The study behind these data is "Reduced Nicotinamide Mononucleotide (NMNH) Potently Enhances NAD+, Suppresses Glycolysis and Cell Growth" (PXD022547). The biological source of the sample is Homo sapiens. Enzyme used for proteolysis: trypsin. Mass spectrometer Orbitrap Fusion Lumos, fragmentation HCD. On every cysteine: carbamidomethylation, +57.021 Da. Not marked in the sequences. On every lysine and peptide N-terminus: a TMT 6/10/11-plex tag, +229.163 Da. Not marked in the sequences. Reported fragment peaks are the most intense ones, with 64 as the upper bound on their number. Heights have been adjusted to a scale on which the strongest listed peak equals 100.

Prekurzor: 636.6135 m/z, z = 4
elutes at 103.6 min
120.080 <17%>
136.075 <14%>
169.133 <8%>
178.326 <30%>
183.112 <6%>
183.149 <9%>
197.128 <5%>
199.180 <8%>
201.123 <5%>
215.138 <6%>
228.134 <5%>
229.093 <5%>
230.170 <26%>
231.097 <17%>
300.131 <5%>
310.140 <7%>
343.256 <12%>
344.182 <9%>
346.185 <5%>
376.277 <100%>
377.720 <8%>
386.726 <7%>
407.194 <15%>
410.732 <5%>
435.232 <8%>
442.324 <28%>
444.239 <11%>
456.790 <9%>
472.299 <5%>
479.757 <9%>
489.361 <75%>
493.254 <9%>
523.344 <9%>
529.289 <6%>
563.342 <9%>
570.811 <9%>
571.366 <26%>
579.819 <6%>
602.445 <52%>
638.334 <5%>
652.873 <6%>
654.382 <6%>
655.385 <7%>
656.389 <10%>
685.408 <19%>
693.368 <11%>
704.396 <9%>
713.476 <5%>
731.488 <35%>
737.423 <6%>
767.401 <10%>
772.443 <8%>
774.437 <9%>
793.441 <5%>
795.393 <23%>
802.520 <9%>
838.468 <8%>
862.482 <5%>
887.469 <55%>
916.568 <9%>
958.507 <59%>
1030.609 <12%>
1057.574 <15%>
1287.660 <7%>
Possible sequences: {"IVENSDAVTEILNNAELLK": "99%"}
PTMs: only the fixed ones
Chemical formula: C106[13C]8H193N25[15N]2O37
Precursor error: -0.4 ppm
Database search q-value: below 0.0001
Protein's organism: Homo sapiens
Neutral mass: 2542.425 Da
Ions assigned:
y1 376.277
y2 489.361
y3 602.445
y4 731.488
y5 802.520
y6 916.568
y7 1030.609
b1 343.256
b2 442.324
b3 571.366
b4 685.408
b5 772.443
b6 887.469
b7 958.507
b8 1057.574
b10 1287.660
y4-H2O 713.476
y8-H2O++ 563.342
internal-VT-H2O 183.112
internal-VT 201.123
internal-LN 228.134
internal-NN 229.093
internal-TE 231.097
internal-NNA 300.131
internal-TEI 344.182
intact tag 230.170